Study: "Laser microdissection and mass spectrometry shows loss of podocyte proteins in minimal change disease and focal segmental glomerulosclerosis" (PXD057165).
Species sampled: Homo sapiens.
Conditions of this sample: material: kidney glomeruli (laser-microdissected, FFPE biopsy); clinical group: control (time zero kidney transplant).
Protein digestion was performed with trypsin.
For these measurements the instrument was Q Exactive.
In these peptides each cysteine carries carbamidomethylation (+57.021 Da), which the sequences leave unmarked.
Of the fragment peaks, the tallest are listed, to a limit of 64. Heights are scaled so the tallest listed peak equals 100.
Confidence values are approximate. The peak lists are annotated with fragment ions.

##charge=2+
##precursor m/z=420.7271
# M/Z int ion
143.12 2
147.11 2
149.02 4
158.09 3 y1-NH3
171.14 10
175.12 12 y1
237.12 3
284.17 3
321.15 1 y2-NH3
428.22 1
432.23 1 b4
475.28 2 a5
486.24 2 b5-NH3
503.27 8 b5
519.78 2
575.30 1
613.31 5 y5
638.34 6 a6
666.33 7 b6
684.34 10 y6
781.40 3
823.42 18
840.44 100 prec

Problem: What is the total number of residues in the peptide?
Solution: 7 residues.

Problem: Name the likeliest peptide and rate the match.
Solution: RAGFAYR
Conf.: 99%

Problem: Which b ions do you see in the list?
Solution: b4, b5 and b6.

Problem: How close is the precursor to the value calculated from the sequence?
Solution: We calculate m/z 420.7274, so the error is -0.7 ppm.